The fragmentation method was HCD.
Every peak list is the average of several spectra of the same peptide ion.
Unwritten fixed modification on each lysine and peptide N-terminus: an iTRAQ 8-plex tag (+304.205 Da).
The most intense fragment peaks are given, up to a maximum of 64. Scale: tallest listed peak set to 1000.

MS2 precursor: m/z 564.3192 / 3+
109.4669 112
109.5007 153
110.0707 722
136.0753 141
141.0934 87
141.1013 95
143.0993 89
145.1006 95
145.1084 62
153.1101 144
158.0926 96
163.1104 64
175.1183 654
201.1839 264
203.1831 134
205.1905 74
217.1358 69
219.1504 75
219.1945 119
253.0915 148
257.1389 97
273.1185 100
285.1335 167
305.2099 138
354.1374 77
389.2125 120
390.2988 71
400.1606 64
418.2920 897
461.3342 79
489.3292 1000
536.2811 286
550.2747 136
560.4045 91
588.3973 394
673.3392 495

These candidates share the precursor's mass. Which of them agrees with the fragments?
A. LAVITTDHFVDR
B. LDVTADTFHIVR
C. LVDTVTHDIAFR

Answer: A, LAVITTDHFVDR. The matched b and y ions number 7 for A, 2 for B and 2 for C.

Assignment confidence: confident, 99%
Fragment annotation: {"b2": 489.3292, "b1": 418.2920, "immonium H": 110.0707, "y1": 175.1183, "y5": 673.3392, "b3": 588.3973, "y4": 536.2811, "int. HF": 285.1335, "int. DH": 253.0915, "tag ion": 305.2099, "y3": 389.2125, "y2-NH3": 273.1185, "int. HF-CO": 257.1389, "y1-NH3": 158.0926, "a3": 560.4045, "a2": 461.3342, "int. TDH": 354.1374, "a1": 390.2988, "int. DHF": 400.1606}